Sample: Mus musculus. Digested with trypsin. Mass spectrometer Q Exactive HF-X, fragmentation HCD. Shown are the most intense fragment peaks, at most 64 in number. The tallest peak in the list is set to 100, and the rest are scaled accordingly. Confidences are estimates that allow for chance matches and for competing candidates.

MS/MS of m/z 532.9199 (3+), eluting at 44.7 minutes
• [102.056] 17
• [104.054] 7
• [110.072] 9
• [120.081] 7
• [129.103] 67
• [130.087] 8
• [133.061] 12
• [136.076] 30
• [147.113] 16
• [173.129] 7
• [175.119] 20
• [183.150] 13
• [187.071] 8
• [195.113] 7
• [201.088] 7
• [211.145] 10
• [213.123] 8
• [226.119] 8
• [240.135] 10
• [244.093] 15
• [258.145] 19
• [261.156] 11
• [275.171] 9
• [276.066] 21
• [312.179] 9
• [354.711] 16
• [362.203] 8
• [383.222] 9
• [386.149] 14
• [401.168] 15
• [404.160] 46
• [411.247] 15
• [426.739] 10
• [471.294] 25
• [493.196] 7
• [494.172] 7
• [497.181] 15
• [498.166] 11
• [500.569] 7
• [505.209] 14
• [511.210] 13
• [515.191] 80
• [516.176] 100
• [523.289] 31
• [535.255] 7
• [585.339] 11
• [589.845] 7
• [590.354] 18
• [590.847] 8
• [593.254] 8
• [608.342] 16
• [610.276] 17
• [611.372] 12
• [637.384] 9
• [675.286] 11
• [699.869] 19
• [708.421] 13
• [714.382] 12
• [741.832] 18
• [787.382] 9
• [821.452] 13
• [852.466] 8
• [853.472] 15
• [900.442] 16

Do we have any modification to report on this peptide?
No, nothing to report.

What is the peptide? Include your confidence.
QHMNVSGEENPLNK (confidence 0.99)

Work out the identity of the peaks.
129.103 y1-H2O, 471.294 y4, 102.056 immonium E, 610.276 b5, 147.113 y1, 900.442 y8, 511.210 b4, 714.382 y6, 585.339 y5, 261.156 y2, 110.072 immonium H, 593.254 b5-NH3, 130.087 y1-NH3, 493.196 b4-H2O, 104.054 immonium M

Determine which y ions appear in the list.
y1, y2, y4, y5, y6 and y8.